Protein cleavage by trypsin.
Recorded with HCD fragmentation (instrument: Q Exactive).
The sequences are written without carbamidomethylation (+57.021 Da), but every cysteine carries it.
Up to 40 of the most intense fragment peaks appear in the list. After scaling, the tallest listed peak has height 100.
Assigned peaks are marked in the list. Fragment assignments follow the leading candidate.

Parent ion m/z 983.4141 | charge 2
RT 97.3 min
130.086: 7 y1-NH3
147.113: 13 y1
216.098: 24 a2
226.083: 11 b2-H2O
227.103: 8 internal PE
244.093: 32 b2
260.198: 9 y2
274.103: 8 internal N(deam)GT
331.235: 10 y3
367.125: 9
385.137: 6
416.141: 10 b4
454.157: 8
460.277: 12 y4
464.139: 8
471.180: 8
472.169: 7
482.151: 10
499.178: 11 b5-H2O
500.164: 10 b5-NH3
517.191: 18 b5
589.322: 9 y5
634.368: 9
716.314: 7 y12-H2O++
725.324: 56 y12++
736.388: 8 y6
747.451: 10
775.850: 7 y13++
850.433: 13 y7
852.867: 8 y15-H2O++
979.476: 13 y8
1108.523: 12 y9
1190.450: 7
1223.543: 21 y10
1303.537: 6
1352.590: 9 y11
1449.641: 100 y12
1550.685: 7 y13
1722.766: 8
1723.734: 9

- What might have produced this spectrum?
  NEN(deam)GTPEDEENFEEAIK, strong

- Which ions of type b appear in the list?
  b2, b4 and b5.

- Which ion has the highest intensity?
  The peak at m/z 1449.641 comes from y12, that is, the last 12 residues (PEDEENFEEAIK), charge 1+.